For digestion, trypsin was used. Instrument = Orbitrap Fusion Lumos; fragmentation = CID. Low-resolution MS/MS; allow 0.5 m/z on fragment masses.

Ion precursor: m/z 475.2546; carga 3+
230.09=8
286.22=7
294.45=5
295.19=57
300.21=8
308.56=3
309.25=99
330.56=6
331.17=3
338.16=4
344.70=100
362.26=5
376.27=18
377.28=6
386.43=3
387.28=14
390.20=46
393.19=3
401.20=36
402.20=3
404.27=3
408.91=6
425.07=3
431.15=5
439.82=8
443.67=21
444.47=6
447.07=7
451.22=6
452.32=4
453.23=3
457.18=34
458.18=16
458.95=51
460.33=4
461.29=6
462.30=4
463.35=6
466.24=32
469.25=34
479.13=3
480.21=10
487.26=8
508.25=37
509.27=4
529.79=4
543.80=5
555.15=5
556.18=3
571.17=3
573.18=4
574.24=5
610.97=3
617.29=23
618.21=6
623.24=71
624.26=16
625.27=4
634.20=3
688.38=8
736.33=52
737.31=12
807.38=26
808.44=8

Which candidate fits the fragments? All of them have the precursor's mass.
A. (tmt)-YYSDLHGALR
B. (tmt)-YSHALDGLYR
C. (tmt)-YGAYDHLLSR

B
Matched b and y ions stand at 3 for A, 18 for B and 4 for C.

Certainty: 0.99
What each peak is:
ion	m/z
y2	338.16
y3	451.22
y4	508.25
y5	623.24
y6	736.33
y7	807.38
y7^2	404.27
b1	393.19
b2	480.21
b3	617.29
b3^2	309.25
b4	688.38
b5^2	401.20
b6^2	458.95
b7^2	487.26
b8^2	543.80
b4^2 or y9^3	344.70
p-H2O^3	469.25
y4+i	509.27
b3+i	618.21
y5+i	624.26
y6+i	737.31
y7+i	808.44